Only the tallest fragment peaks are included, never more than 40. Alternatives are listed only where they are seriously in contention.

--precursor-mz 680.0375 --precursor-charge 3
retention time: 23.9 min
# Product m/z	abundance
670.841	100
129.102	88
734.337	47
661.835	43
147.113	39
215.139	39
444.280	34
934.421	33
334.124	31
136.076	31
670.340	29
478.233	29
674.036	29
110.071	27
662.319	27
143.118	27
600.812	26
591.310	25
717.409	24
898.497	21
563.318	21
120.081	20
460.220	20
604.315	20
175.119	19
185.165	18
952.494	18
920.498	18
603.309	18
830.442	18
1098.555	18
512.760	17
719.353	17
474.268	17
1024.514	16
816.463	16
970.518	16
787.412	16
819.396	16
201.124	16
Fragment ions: imm(H) at 110.071, y1-H2O at 129.102, y1 at 147.113, a2 at 215.139, b11-NH3^2 at 600.812, prec-H2O^3 at 674.036, y16^2 at 898.497, y8 at 920.498
Interpretation: ELAEKAPLHEVVLDM[Oxidation]SIK
Match probability: 60%
Alternatives: -
Neutral mass: 2037.091 Da

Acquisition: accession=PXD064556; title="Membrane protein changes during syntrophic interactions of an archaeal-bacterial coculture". Species in the dataset: Nitratidesulfovibrio vulgaris str. Hildenborough and Methanococcus maripaludis S2. Sample details: treatment: monoculture; material: whole cells; medium: CCMA medium, anaerobic, 37 °C; time: stationary phase. Peptides were produced with trypsin as the protease. Recorded with HCD fragmentation (instrument: Orbitrap Exploris 480).